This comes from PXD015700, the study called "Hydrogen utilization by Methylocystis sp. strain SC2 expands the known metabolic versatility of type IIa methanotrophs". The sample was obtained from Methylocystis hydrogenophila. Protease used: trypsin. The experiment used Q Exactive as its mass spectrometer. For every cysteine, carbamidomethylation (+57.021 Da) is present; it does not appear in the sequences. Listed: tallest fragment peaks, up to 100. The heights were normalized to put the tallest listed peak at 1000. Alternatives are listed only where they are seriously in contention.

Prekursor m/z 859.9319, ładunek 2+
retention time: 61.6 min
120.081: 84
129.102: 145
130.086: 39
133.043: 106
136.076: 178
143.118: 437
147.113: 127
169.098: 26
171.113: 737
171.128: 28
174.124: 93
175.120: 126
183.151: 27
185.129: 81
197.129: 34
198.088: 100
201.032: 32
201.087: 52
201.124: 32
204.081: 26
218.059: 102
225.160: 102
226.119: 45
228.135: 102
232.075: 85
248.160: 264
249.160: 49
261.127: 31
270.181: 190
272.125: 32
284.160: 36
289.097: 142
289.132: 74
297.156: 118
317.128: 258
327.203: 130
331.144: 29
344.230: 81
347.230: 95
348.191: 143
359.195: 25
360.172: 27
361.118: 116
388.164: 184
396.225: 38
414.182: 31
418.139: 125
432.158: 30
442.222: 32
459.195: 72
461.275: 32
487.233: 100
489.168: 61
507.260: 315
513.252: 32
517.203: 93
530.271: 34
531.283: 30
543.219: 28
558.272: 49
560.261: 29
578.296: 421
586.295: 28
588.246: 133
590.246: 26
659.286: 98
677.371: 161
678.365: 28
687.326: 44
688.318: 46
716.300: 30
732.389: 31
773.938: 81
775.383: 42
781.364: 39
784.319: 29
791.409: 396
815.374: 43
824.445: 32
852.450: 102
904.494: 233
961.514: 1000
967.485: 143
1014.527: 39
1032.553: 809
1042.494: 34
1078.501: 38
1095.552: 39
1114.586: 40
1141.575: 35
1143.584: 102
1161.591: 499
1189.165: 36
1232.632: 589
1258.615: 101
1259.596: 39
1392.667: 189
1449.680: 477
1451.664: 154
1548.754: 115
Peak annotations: 147.11 y1 +K, 248.16 y2 +T, 347.23 y3 +V, 507.26 y4 +C, 578.30 y5 +A, 677.37 y6 +V, 791.41 y7 +N, 904.49 y8 +L, 961.51 y9 +G, 1032.55 y10 +A, 1161.59 y11 +E, 1232.63 y12 +A, 1392.67 y13 +C, 1449.68 y14 +G, 1548.75 y15 +V, 171.11 b2 +AV, 270.18 b3 +V, 327.20 b4 +G, 487.23 b5 +C, 558.27 b6 +A, 815.37 b9 +EAG, 1042.49 b11 +LN, 1141.58 b12 +V, 129.10 y1-H2O, 130.09 y1-NH3, 1143.58 y11-H2O, 688.32 y13-NH3++, 143.12 a2, 201.09 int. AE, 201.12 int. VT, 204.08 int. CA-CO, 218.06 int. GC, 228.14 int. LN, 232.08 int. CA, 272.13 int. AEA, 289.10 int. GCA, 317.13 int. VGC, 331.14 int. VAC, 361.12 int. CAE, 388.16 int. VGCA, 418.14 int. GCAE, 432.16 int. CAEA, 133.04 imm C(cam)
Possible peptides: {"AVVGCAEAGLNVACVTK": "high, 99%"}
Modified residues: only the fixed ones
Formula: C71H123N21O24S2
Calculated monoisotopic mass: 1717.8491 Da
Mass error: +0.1 ppm
Bond coverage: 15 of 16
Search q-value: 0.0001
Order not shown by the fragments: A1-V2